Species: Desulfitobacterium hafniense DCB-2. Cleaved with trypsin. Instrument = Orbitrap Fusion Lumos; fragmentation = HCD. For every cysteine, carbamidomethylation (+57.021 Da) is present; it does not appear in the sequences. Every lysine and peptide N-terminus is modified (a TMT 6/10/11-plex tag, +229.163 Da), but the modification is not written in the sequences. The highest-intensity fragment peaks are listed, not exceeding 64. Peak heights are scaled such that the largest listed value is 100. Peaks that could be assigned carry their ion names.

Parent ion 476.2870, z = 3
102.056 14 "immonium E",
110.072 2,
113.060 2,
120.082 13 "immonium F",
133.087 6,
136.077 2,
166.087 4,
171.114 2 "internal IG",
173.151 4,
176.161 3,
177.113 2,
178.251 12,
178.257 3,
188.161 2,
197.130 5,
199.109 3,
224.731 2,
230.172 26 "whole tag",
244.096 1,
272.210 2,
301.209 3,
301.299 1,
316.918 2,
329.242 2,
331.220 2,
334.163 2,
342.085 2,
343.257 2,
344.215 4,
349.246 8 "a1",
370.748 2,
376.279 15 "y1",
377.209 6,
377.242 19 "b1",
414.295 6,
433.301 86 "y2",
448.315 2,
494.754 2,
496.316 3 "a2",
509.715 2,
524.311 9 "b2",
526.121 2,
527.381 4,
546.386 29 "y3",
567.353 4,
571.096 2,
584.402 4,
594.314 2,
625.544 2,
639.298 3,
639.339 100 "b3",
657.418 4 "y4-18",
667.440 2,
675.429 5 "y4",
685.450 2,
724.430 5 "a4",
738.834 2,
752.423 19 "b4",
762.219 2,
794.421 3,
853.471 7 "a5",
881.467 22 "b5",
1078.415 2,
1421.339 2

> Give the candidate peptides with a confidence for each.
FFDLEIGK 99%

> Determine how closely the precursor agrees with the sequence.
m/z (calc) = 476.2831; error = +8.3 ppm.

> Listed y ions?
y1, y2, y3 and y4.